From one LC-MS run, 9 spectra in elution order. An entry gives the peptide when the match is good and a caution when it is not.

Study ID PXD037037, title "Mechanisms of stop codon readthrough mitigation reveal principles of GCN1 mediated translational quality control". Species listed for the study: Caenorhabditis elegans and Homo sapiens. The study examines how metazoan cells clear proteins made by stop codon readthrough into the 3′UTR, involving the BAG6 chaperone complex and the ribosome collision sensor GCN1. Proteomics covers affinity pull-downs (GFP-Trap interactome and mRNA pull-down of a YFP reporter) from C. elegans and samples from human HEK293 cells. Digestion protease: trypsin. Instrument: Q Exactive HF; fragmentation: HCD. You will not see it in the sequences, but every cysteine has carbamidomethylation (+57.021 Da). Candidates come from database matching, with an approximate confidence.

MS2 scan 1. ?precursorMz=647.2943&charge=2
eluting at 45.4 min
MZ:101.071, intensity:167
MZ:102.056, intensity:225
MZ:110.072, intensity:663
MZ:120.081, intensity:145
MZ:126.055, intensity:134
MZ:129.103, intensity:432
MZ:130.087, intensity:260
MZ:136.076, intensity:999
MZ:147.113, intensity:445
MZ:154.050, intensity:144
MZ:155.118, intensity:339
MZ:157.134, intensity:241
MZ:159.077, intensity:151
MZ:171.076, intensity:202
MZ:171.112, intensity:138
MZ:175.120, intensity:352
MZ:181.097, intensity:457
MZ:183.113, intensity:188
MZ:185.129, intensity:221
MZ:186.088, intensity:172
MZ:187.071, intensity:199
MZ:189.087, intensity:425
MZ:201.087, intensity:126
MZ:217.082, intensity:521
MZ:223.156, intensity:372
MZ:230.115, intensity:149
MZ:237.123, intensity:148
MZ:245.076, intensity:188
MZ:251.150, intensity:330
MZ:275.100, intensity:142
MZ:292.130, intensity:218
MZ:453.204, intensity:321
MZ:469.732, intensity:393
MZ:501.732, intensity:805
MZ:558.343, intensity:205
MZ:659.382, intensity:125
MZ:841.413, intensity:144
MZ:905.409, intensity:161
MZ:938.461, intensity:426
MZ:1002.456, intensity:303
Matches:
- YQPPVEEM[Oxidation]ER | 90%
Theoretical neutral mass: 1292.5707 Da
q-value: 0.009
Protein's organism: Caenorhabditis elegans
Annotation:
- Imm-Y, 136.076
- y8^2, 501.732
- y8-CH4SO, 938.461
- y8-CH4SO^2, 469.732
- y1, 175.120
- y7^2, 453.204
- y8, 1002.456
- Imm-E, 102.056
- b2, 292.130
- Imm-Q, 101.071
- y7, 905.409
- b2-NH3, 275.100

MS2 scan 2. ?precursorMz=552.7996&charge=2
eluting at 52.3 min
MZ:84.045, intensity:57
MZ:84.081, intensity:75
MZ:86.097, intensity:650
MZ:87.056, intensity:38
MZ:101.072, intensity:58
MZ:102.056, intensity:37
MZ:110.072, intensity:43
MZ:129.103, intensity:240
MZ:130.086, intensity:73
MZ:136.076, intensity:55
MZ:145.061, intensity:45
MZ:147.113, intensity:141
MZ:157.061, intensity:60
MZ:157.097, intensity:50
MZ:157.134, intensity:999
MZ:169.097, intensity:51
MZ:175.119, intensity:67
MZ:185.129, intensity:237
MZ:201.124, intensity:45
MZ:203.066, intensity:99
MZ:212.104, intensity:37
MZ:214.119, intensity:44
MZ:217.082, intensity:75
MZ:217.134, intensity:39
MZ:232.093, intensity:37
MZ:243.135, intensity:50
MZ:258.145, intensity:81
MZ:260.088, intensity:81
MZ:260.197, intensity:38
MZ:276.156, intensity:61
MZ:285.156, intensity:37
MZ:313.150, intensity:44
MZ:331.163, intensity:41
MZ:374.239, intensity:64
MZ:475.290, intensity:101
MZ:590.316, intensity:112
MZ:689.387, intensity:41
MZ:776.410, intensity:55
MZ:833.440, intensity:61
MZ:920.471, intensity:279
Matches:
- AISGSVDTNLK | 99%
Theoretical neutral mass: 1103.5823 Da
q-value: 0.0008
Protein's organism: Caenorhabditis elegans
Annotation:
- a2, 157.134
- Imm-L/I, 86.097
- y9, 920.471
- y1-H2O, 129.103
- b2, 185.129
- y1, 147.113
- y5, 590.316
- y4, 475.290
- internal-ISG, 258.145
- Imm-K-NH3, 84.081
- internal-DT, 217.082
- y1-NH3, 130.086
- y3, 374.239
- y8, 833.440
- y7, 776.410
- internal-IS, 201.124
- internal-SG, 145.061
- internal-SGSV, 331.163
- y6, 689.387
- y2, 260.197
- Imm-N, 87.056
- internal-SGS, 232.093

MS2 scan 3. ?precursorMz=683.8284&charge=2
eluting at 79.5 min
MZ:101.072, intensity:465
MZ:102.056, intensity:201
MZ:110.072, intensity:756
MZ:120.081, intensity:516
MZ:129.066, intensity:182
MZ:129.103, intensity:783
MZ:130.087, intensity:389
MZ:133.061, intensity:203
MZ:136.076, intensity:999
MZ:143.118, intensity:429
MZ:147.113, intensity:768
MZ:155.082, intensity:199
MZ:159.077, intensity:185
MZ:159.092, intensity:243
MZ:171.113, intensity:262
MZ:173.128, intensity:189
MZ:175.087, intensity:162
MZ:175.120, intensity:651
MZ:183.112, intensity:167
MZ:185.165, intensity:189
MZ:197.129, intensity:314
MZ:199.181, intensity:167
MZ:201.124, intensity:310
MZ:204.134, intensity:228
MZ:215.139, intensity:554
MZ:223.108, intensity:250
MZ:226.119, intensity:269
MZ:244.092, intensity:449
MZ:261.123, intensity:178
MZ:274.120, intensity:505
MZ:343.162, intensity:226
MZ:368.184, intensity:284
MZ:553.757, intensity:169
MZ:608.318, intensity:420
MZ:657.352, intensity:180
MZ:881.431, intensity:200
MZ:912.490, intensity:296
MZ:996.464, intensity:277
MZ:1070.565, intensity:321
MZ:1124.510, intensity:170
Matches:
- EIQDCIAQAYR | 99%
Theoretical neutral mass: 1365.6347 Da
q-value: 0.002
Protein's organism: Caenorhabditis elegans
Annotation:
- Imm-Y, 136.076
- y1, 175.120
- a2, 215.139
- Imm-Q, 101.072
- y5, 608.318
- y8, 996.464
- a1, 102.056
- y7, 881.431
- y9, 1124.510
- y9-H2O^2, 553.757

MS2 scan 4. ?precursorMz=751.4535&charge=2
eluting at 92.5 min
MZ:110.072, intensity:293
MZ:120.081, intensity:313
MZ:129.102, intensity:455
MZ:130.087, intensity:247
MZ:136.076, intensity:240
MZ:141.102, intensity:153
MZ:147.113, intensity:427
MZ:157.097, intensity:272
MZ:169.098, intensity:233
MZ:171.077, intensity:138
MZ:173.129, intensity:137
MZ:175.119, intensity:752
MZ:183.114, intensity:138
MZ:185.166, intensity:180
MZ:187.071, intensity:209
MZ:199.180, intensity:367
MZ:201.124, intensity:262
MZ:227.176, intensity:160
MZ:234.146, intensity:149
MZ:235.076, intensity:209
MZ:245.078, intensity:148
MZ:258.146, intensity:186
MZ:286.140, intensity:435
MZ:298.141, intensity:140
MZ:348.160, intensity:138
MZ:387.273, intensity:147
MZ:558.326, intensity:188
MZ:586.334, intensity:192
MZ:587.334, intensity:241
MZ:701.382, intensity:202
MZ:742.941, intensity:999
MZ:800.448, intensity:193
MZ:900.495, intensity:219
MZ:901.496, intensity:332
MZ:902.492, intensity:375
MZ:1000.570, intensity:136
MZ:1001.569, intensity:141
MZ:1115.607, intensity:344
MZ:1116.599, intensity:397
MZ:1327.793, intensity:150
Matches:
- RLINLHAPAEVLR | 60%
Annotation:
- p-NH3^2, 742.941
- y1, 175.119
- Imm-H, 110.072
- b10^2, 558.326
- b12, 1327.793
- y3, 387.273
- internal-PAE, 298.141

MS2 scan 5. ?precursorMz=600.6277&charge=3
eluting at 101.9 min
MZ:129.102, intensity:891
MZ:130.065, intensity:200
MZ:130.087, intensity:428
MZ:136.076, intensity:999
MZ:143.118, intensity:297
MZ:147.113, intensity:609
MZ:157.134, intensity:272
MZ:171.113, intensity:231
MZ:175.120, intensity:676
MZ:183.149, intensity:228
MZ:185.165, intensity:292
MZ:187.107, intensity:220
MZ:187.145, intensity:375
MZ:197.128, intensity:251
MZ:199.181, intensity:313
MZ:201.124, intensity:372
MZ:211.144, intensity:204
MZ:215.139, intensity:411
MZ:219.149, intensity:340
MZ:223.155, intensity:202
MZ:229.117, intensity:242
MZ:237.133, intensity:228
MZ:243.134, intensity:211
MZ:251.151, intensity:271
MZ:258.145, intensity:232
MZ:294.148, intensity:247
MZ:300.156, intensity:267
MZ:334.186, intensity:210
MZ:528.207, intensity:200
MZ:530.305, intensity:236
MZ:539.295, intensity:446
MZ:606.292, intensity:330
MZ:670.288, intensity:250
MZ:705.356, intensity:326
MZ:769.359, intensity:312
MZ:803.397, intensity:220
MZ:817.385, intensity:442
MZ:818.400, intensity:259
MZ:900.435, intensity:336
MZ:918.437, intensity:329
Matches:
- VRGPEYDTLVDNFM[Oxidation]K | 99%
Theoretical neutral mass: 1798.8560 Da
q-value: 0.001
Protein's organism: Caenorhabditis elegans
Annotation:
- Imm-Y, 136.076
- y1-H2O, 129.102
- y1, 147.113
- b5, 539.295
- b7, 817.385
- y1-NH3, 130.087
- p^2, 900.435
- y5-CH4SO, 606.292
- b8, 918.437
- y6-CH4SO, 705.356
- y6, 769.359
- y5, 670.288
- y2, 294.148

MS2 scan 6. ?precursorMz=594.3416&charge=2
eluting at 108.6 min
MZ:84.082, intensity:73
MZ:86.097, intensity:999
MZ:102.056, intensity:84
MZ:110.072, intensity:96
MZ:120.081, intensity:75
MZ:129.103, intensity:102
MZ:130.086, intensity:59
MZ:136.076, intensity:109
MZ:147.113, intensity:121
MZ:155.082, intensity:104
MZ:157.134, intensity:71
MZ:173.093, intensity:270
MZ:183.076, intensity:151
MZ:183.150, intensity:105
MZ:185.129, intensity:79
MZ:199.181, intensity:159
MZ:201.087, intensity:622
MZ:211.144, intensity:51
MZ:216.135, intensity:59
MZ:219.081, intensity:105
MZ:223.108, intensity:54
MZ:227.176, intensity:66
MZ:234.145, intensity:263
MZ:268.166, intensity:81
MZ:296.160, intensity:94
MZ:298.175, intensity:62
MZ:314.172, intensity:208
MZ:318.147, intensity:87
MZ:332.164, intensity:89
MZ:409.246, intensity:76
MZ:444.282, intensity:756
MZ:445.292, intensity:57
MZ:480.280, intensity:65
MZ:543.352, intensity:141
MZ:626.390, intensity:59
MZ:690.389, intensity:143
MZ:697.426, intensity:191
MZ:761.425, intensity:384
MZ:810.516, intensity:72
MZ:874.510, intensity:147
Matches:
- EALLAM[Oxidation]VPISK | 99%
Theoretical neutral mass: 1186.6631 Da
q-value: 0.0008
Protein's organism: Caenorhabditis elegans
Annotation:
- Imm-L/I, 86.097
- y4, 444.282
- b2, 201.087
- y7, 761.425
- a2, 173.093
- y2, 234.145
- b3, 314.172
- y7-CH4SO, 697.426
- internal-LL-CO, 199.181
- b2-H2O, 183.076
- y8, 874.510
- y6, 690.389
- y5, 543.352
- y1, 147.113
- internal-PI-CO, 183.150
- internal-AM[Oxidation], 219.081
- y1-H2O, 129.103
- b3-H2O, 296.160
- internal-LAM[Oxidation], 332.164
- internal-AM[Oxidation]V, 318.147
- a1, 102.056
- internal-AL, 185.129
- b4-H2O, 409.246
- Imm-K-NH3, 84.082
- y8-CH4SO, 810.516
- internal-AL-CO, 157.134
- internal-LL, 227.176
- b5-H2O, 480.280
- internal-PIS, 298.175
- y2-H2O, 216.135
- y1-NH3, 130.086
- y6-CH4SO, 626.390
- internal-PI, 211.144

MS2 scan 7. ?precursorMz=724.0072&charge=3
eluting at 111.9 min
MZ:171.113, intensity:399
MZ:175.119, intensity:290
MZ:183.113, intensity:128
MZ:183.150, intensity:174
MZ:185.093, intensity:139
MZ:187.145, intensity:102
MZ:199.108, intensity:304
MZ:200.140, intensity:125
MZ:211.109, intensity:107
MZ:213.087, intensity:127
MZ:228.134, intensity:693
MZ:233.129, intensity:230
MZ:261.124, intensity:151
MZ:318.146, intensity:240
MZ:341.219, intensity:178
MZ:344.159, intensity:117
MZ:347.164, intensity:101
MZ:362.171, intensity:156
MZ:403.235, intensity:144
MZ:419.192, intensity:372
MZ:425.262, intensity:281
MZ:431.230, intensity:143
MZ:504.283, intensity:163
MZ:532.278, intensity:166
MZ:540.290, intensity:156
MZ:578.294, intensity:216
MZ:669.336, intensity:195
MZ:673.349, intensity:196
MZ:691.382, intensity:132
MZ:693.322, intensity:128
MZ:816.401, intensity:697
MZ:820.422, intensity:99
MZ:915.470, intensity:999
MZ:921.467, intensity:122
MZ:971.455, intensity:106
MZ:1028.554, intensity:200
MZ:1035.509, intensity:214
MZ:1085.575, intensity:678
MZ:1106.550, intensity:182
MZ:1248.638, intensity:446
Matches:
- ETPLSEEHYITDVQFSM[Oxidation]K | 60%
Annotation:
- y6-CH4SO, 691.382
- b2-H2O, 213.087
- y8, 971.455
Another precursor seems to contribute: TPYGIVFEDIHR (2+), giving y1 175.119, b2 199.108, b3 362.171, b4 419.192, y3 425.262, b5 532.278, y4 540.290, y5 669.336, y6 816.401, y7 915.470, y8 1028.554, y9 1085.575, y10 1248.638

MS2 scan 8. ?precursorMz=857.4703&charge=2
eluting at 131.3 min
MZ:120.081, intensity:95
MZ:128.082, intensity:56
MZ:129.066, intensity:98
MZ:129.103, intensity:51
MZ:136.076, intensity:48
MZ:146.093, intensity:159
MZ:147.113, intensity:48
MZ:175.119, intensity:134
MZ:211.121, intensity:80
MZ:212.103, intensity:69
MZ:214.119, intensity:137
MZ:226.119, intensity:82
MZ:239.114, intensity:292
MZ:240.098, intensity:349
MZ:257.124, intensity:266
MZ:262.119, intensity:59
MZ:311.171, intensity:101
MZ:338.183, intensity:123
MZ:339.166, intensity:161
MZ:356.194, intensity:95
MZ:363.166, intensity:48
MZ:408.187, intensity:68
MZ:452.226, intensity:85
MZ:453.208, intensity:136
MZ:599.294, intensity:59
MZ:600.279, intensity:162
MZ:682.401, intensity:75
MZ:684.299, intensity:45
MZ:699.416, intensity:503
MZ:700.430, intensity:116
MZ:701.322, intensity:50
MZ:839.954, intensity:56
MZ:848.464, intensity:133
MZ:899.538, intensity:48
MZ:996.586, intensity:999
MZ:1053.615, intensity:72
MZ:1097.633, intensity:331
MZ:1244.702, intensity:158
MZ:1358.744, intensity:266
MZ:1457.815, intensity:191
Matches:
- QQVNFTPSIPQSVLR | 99%
Theoretical neutral mass: 1712.9210 Da
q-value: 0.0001
Protein's organism: Caenorhabditis elegans
Annotation:
- y9, 996.586
- y6, 699.416
- b2-NH3, 240.098
- y10, 1097.633
- b2-H2O, 239.114
- y12, 1358.744
- b2, 257.124
- y13, 1457.815
- b5-NH3, 600.279
- b3-NH3, 339.166
- y11, 1244.702
- internal-VN, 214.119
- b4-NH3, 453.208
- y1, 175.119
- p-H2O^2, 848.464
- b3-H2O, 338.183
- Imm-F, 120.081
- b3, 356.194
- b4-H2O, 452.226
- internal-PQ, 226.119
- b5-H2O, 599.294
- internal-NF, 262.119
- b6-NH3, 701.322
- internal-NFT, 363.166
- y8, 899.538

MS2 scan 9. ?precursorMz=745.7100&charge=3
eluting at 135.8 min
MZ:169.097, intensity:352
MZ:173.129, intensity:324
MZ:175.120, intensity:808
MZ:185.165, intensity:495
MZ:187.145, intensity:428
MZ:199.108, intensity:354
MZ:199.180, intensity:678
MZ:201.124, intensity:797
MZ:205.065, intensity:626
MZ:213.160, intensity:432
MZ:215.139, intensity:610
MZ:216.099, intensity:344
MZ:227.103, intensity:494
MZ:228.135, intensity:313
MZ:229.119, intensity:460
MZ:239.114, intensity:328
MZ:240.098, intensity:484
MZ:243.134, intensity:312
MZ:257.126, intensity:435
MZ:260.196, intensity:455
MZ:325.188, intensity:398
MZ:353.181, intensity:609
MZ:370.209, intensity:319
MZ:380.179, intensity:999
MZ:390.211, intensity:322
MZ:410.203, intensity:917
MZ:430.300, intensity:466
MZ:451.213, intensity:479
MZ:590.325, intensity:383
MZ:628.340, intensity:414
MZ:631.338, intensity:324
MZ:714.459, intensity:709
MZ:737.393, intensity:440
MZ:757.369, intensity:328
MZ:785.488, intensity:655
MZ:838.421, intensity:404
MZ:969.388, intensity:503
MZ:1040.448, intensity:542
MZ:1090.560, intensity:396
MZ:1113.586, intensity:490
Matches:
- QQILGSDNFGENM[Oxidation]AGVQGLLK | 90%
Theoretical neutral mass: 2234.1001 Da
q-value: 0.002
Protein's organism: Caenorhabditis elegans
Annotation:
- y7, 714.459
- y8, 785.488
- b3-NH3, 353.181
- b2-NH3, 240.098
- y4, 430.300
- y2, 260.196
- b2, 257.126
- y3^2, 187.145
- b2-H2O, 239.114
- b3, 370.209
- internal-AGV, 228.135